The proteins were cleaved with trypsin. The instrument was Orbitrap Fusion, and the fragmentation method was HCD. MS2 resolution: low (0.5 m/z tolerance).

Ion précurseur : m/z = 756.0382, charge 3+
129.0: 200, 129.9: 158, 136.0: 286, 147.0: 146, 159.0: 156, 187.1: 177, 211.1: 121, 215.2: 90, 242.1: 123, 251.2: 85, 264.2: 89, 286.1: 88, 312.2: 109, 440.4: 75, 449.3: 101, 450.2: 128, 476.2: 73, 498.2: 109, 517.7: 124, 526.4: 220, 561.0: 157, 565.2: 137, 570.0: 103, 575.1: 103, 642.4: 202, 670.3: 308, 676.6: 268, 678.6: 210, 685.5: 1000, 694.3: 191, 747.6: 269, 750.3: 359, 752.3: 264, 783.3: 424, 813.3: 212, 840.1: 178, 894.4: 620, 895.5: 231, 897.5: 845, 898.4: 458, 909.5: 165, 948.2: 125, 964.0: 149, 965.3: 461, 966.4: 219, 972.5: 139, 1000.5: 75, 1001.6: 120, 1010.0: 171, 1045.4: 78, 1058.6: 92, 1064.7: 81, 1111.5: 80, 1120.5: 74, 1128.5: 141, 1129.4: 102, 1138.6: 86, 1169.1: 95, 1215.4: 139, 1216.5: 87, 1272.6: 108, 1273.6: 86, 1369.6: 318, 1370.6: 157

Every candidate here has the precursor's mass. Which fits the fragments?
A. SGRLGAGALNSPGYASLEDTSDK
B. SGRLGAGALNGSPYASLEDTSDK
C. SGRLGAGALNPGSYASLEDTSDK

Option C, SGRLGAGALNPGSYASLEDTSDK. Counting the matched b and y ions gives 16 for A, 16 for B and 19 for C.

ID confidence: 99%
Matched peaks: y1 147.0; y4 450.2; y5 565.2; y6 694.3; y8 894.4; y9 965.3; y10 1128.5; y11 1215.4; y12 1272.6; y13 1369.6; y13^2 685.5; b8 670.3; b9 783.3; b10 897.5; b10^2 449.3; b11^2 498.2; b12^2 526.4; b13 1138.6; b13^2 570.0; y1-H2O 129.0; y10-NH3 1111.5; b10-H2O^2 440.4; b13-H2O 1120.5; b13-H2O^2 561.0; b12-NH3^2 or b12-H2O^2 517.7; a8 or b14-H2O^2 642.4; p-H2O^3 750.3; Imm-Y 136.0; y8+i 895.5; y9+i 966.4; y10+i 1129.4; y11+i 1216.5; y12+i 1273.6; y13+i 1370.6